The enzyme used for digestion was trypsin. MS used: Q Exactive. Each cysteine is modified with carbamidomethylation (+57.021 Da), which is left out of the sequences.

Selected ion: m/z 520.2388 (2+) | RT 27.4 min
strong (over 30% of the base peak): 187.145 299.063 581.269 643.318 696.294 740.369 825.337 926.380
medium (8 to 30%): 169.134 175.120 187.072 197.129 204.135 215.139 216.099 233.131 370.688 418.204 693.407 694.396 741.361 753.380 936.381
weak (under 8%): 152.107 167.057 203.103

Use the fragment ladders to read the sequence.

For precursor m/z 520.2388 and charge 2+: neutral mass 1038.463 Da.

y series, C-terminal residue first, counted from water plus a proton (19.018):
y1 175.120: +156.102 = R
y3 418.204: +243.084 = a gap consistent with D + Q, or E + N, or G + W
y4 581.269: +163.065 = Y
y5 696.294: +115.025 = D
y6 825.337: +129.043 = E
y7 926.380: +101.043 = T
MH+ minus the last y ion: 113.09 = L/I

Result: LTEDY[243.084 Da]R, incomplete where a mass is shown. Each L may be isoleucine.

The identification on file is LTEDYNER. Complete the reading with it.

- NE: calculated 243.086, observed 243.084
The peptide's calculated mass is 1038.462 Da.

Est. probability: 0.99
Assigned peaks: y_1 at 175.120, y_3 at 418.204, y_4 at 581.269, y_5 at 696.294, y_6 at 825.337, y_7 at 926.380, b_2 at 215.139, b_2-H2O at 197.129, a_2 at 187.145